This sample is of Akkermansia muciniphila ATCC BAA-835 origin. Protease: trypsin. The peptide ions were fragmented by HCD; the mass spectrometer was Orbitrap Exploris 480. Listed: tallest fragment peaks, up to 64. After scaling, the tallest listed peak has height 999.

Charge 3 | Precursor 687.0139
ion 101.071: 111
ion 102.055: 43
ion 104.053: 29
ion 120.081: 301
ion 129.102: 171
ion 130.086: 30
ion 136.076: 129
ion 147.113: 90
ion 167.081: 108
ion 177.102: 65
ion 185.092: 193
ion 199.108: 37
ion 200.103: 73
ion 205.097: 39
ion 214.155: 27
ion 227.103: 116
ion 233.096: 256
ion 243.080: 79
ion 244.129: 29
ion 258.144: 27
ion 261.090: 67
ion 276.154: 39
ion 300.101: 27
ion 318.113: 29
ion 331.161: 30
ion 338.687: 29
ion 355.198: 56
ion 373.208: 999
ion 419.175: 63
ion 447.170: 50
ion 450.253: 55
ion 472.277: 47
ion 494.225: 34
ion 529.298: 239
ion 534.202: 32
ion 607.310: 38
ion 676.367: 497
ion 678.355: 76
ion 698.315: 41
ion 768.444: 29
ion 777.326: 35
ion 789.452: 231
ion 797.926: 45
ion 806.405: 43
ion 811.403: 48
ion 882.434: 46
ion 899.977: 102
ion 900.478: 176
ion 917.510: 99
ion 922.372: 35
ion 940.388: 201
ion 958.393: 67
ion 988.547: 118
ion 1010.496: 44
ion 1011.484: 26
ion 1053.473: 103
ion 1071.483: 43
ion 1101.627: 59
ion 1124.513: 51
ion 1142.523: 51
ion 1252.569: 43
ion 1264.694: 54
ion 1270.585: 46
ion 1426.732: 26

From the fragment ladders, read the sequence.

Precursor record: m/z 687.0139 | charge 3+ | neutral mass 2058.020 Da.

y series, reading in from the C-terminus, initial value water plus a proton (19.018):
y1 147.113: +128.095 = K
y2 276.154: +129.041 = E
y3 373.208: +97.054 = P
y4 472.277: +99.069 = V
y5 529.298: +57.021 = G
y6 676.367: +147.069 = F
y7 789.452: +113.085 = L/I
y8 917.510: +128.058 = Q
y9 988.547: +71.037 = A
y10 1101.627: +113.080 = L/I
y11 1264.694: +163.067 = Y
From the last y ion to the intact peptide (MH+): 794.33 = an open gap

b ladder (N-terminus first), start = proton (1.007):
b2 261.090: +260.083 = a mass that would fit E + M
b3 318.113: +57.023 = G
b ion 958.393: +640.280 = an open gap
b ion 1071.483: +113.090 = L/I
b ion 1142.523: +71.040 = A
b ion 1270.585: +128.062 = Q

Joining the ladders at b 318.113 and y 1264.694: 477.23 = an open gap

Reading, N- to C-terminus: [gap 260.083]G[gap 477.23]YLAQLFGVPEK (unresolved stretches are given as masses). Mass does not tell L from I, so L stands for either.

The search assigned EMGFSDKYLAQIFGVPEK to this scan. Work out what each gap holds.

- EM: calculated 260.083, observed 260.083
- FSDK: calculated 477.222, observed 477.23
Total: 2058.013 Da calculated, 2058.020 Da from the precursor.

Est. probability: 0.99
Marked peaks: y3 at 373.208; y6 at 676.367; immonium F at 120.081; a2 at 233.096; y5 at 529.298; y7 at 789.452; b8-H2O at 940.388; y8-NH3 at 900.478; y1-H2O at 129.102; immonium Y at 136.076; y9 at 988.547; int PE at 227.103; immonium Q at 101.071; b9-H2O at 1053.473; y16^2+ at 899.977; y8 at 917.510; y1 at 147.113; b2-H2O at 243.080; int AQ at 200.103; b8 at 958.393; b2 at 261.090; int GF-CO at 177.102; y10 at 1101.627; y3-H2O at 355.198; y8-H2O^2+ at 450.253; y11 at 1264.694; b10 at 1142.523; b10-H2O at 1124.513; b4-H2O at 447.170; y4 at 472.277; b11 at 1270.585; y14^2+ at 797.926; a1 at 102.055; b11-H2O at 1252.569; b9 at 1071.483; y2 at 276.154; int GF at 205.097; int PE-CO at 199.108; b7-H2O at 777.326; int SDKY at 494.225; b5-H2O at 534.202; y1-NH3 at 130.086; int SDK at 331.161; immonium M at 104.053; int DK at 244.129; b3 at 318.113; y6^2+ at 338.687; b3-H2O at 300.101; y2-H2O at 258.144